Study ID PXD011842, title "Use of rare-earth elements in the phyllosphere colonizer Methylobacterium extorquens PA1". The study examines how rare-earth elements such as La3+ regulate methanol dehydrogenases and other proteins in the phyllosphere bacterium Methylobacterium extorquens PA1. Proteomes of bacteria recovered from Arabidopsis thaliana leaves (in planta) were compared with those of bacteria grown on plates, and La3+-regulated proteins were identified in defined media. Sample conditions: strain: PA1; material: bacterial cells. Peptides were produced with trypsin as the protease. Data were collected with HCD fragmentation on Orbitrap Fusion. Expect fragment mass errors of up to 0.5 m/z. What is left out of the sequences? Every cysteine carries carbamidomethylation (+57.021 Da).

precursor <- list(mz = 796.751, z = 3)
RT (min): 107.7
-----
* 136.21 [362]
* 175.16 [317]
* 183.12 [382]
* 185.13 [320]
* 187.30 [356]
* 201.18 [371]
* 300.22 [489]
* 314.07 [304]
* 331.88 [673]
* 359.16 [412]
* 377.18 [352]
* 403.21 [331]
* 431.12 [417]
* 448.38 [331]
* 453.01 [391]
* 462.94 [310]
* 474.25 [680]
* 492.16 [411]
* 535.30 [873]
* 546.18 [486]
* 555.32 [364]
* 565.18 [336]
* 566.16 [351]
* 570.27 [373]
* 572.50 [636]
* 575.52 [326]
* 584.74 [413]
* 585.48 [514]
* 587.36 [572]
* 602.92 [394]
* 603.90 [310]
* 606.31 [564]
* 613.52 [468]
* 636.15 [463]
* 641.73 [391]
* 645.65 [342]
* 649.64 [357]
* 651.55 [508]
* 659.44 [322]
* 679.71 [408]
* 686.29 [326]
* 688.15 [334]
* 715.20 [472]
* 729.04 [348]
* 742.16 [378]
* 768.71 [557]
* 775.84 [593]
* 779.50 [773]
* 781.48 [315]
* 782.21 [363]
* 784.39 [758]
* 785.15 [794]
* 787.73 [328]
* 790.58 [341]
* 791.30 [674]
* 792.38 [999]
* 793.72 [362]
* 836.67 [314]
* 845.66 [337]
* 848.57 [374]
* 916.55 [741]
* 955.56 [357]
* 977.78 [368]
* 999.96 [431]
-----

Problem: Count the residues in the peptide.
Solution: A total of 23 residues.

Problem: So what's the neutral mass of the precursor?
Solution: The neutral mass is 2387.231 Da, from (m/z − 1.00728) × 3.

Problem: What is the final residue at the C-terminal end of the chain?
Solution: The residue is arginine (R).

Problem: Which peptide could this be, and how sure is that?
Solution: LSVAPSTMDLLGLELELASASDR
Probability: 99%
Could also be: none

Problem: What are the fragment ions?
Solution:
175.16: y1 +R
377.18: y3 +SD
448.38: y4 +A
535.30: y5 +S
606.31: y6 +A
848.57: y8 +EL
201.18: b2 +LS
300.22: b3 +V
555.32: b6 +APS
565.18: b11^2

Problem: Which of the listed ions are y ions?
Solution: y1, y3, y4, y5, y6 and y8.